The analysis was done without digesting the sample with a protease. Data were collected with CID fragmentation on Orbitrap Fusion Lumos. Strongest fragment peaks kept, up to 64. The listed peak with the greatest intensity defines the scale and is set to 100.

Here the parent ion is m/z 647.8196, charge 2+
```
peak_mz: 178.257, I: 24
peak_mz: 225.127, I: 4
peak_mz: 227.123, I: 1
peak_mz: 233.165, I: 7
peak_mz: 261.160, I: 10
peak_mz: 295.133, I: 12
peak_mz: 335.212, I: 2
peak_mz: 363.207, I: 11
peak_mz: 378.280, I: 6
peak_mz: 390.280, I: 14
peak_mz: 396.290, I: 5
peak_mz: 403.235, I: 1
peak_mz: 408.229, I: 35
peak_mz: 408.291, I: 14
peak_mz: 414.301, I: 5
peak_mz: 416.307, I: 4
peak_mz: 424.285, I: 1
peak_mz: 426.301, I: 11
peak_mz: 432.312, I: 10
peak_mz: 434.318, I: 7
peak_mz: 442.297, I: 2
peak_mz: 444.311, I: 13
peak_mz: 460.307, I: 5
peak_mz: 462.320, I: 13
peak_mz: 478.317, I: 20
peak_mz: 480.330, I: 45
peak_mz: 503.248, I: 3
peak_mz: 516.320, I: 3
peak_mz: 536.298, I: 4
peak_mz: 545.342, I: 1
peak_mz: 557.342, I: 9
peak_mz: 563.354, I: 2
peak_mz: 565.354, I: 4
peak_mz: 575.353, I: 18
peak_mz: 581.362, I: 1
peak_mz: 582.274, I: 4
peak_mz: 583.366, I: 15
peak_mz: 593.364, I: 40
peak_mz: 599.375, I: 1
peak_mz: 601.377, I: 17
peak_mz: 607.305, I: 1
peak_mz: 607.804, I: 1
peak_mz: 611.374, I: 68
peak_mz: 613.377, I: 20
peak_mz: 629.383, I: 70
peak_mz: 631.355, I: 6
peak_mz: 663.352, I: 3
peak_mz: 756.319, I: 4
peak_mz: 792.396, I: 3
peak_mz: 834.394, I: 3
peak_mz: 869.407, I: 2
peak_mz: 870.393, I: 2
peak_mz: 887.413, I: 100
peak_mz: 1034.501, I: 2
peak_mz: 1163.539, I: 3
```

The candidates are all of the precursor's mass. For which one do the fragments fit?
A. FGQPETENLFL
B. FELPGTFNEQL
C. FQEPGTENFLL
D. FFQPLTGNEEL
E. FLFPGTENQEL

Answer: E
Totals of matched b and y ions: 1 for A, 3 for B, 1 for C, 2 for D and 8 for E.

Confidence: almost certain
Marked peaks:
  233.165 a(2)+
  261.160 b(2)+
  408.229 b(3)+
  503.248 y(4)+
  663.352 b(6)+
  792.396 b(7)+
  869.407 y(8)-H2O+
  870.393 y(8)-NH3+
  887.413 y(8)+
  1034.501 b(9)+
  1163.539 b(10)+